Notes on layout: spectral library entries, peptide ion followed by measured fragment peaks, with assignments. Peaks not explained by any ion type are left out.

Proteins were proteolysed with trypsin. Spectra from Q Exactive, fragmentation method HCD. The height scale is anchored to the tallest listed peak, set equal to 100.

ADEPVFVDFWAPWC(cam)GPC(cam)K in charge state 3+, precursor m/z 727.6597
904.380 = 100% y7, 159.091 = 60% imm. W, 452.694 = 40% y7^2+, 621.249 = 39% y5,
975.417 = 30% y8, 461.218 = 26% y4, 807.326 = 18% y6, 187.071 = 16% b2,
558.293 = 16% PVFVD internal, 344.197 = 14% PVF internal, 197.129 = 14% PV internal, 404.197 = 13% y3,
169.133 = 11% PV-CO internal, 284.140 = 11% PW internal, 263.102 = 10% DF internal, 235.107 = 9% DF-CO internal,
1020.466 = 9% b9, 256.144 = 9% PW-CO internal, 227.103 = 8% EP internal, 443.267 = 8% PVFV internal,
316.114 = 8% b3, 362.174 = 7% FVD internal, 159.077 = 7% a2, 659.306 = 7% b6,
873.396 = 6% b8, 705.363 = 6% PVFVDF internal, 1161.493 = 6% y9
Reliability: 99%